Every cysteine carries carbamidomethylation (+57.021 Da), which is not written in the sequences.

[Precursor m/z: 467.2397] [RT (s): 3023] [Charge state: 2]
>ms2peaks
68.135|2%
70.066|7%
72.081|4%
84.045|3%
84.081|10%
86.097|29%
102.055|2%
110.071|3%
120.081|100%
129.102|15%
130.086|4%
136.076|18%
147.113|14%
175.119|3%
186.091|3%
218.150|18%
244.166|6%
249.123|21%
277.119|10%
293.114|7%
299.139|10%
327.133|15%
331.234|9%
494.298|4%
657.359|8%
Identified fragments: 147.11 y1 +K, 218.15 y2 +A, 331.23 y3 +I, 494.30 y4 +Y, 657.36 y5 +Y, 277.12 b2 +FE, 129.10 y1-H2O, 130.09 y1-NH3, 249.12 a2, 293.11 internal-EY, 299.14 internal-YY-CO, 327.13 internal-YY, 84.05 Imm-E-H2O, 84.08 Imm-K-NH3, 86.10 Imm-L/I, 102.06 Imm-E, 120.08 Imm-F, 136.08 Imm-Y
Proposed peptide: FEYYIAK
Certainty: near certain, 99%
Molecular formula: C47H64N8O12
Theoretical neutral mass: 932.4644 Da
Explained intensity: 92%
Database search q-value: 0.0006
Protein: Cadherin (DPMN_007529, A0A9D4MXI7)
Protein positions: 1642-1648
Protein's organism: Dreissena polymorpha
Measured neutral mass: 932.465 Da

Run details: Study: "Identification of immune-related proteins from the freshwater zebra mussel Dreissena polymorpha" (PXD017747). Sample species: Dreissena polymorpha. Digest: trypsin. Spectrometer: Q Exactive HF.